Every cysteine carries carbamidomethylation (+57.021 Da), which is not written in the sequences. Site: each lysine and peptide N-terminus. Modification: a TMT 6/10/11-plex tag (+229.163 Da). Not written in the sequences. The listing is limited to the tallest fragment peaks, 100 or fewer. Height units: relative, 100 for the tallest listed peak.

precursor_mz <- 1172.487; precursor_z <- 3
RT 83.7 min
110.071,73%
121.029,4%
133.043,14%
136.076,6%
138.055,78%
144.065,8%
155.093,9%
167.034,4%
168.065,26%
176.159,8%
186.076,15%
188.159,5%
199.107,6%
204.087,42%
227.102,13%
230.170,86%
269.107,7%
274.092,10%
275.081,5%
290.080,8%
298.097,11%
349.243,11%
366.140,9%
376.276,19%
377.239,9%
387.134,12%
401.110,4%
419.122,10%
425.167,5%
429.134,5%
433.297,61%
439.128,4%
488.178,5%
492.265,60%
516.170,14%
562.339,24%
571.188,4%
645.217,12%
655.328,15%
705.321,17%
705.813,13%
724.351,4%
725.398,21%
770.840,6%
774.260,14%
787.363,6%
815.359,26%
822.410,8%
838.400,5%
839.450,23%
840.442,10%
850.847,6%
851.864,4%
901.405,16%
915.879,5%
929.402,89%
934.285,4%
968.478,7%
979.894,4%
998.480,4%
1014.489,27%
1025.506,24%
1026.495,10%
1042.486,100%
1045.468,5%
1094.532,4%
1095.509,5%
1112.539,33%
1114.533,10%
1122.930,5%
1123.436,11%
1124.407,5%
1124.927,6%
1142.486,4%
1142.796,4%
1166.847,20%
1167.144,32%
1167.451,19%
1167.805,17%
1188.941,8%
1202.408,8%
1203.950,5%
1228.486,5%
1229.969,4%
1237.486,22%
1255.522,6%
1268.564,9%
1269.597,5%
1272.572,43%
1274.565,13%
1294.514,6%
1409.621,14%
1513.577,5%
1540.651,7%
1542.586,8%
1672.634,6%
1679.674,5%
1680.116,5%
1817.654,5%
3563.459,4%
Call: FDYCNIPECEEECMHCSGENYEGK [99%]
Modifications: only the fixed ones | Elemental formula: C140[13C]8H217N35[15N]2O52S5 | Intensity explained: 67% | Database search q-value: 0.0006 | Precursor neutral mass: 3514.439 Da
Assigned peaks: 376.276: y(1), 433.297: y(2), 562.339: y(3), 725.398: y(4), 839.450: y(5), 968.478: y(6), 1025.506: y(7), 1112.539: y(8), 1272.572: y(9), 1409.621: y(10), 705.321: y(10)++, 1540.651: y(11), 770.840: y(11)++, 850.847: y(12)++, 979.894: y(14)++, 1188.941: y(17)++, 1237.486: y(18)++, 377.239: b(1), 492.265: b(2), 655.328: b(3), 815.359: b(4), 929.402: b(5), 1042.486: b(6), 1268.564: b(8), 822.410: y(5)-NH3, 1094.532: y(8)-H2O, 1095.509: y(8)-NH3, 1228.486: y(18)-H2O++, 349.243: a(1), 787.363: a(4), 901.405: a(5), 1014.489: a(6), 199.107: int PE-CO, 227.102: int PE, 269.107: int MH, 275.081: int CN, 290.080: int EC, 298.097: int HC, 387.134: int PEC, 401.110: int ECE-H2O, 419.122: int ECE, 429.134: int CMH, 439.128: int DYC, 516.170: int MHCS, 645.217: int PECEE, 774.260: int PECEEE, 110.071: immonium H, 133.043: immonium C(cam), 136.076: immonium Y, 230.170: intact tag

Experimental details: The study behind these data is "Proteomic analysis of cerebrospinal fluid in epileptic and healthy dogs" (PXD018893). This sample is of Canis lupus familiaris origin. Cerebrospinal fluid proteomes of healthy dogs, dogs with idiopathic epilepsy with or without antiepileptic medication, and dogs with seizures due to structural brain abnormalities were compared. Individual samples were TMT-labelled and multiplexed with a pooled internal standard. The sample: material: cerebrospinal fluid. The protein sample was treated with trypsin for digestion. Tandem mass spectra were obtained on Q Exactive Plus.